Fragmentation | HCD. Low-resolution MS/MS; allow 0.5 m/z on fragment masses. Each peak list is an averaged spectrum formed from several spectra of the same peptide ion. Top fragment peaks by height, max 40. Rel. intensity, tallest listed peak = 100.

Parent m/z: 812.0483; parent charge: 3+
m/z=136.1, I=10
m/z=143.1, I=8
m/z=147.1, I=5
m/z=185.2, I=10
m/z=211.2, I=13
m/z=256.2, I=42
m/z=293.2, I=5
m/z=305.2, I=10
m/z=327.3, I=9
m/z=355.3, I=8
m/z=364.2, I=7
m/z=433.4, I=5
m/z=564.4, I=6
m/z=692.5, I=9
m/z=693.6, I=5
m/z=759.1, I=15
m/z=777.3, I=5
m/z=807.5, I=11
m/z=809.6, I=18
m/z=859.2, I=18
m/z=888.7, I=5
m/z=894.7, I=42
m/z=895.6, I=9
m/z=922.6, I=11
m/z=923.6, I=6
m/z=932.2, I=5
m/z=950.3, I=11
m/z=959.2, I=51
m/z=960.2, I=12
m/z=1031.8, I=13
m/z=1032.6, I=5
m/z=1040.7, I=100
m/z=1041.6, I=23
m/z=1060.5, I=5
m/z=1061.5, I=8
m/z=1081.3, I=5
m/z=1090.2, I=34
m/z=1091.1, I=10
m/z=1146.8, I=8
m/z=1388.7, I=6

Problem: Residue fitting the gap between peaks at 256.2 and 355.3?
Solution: The spacing comes out at 99.1. That corresponds to valine (V), residue mass 99.1.

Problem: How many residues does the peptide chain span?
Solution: Its length is 22 residues.

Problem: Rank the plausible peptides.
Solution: AALVYEAVTGRHEDDDQMQSAK - confident

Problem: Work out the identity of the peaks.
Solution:
1040.7 → y18++
959.2 → y17++
894.7 → y16++
256.2 → b3+
1090.2 → y19++
859.2 → y15++
809.6 → y14++
759.1 → y13++
807.5 → y7+
922.6 → y8+
305.2 → y3+
136.1 → imm. Y
692.5 → y6+
327.3 → a4+
355.3 → b4+
143.1 → b2+
1146.8 → y20++
923.6 → y8+ isotope
564.4 → y5+
693.6 → y6+ isotope
433.4 → y4+
147.1 → y1+

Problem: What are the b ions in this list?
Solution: b2, b3 and b4.

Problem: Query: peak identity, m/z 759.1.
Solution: That peak, m/z 759.1, is y13++: the last 13 residues (GRHEDDDQMQSAK), charge 2+.

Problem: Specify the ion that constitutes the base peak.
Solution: The annotation at m/z 1040.7 is y18++, which stands for the last 18 residues (YEAVTGRHEDDDQMQSAK), charge 2+.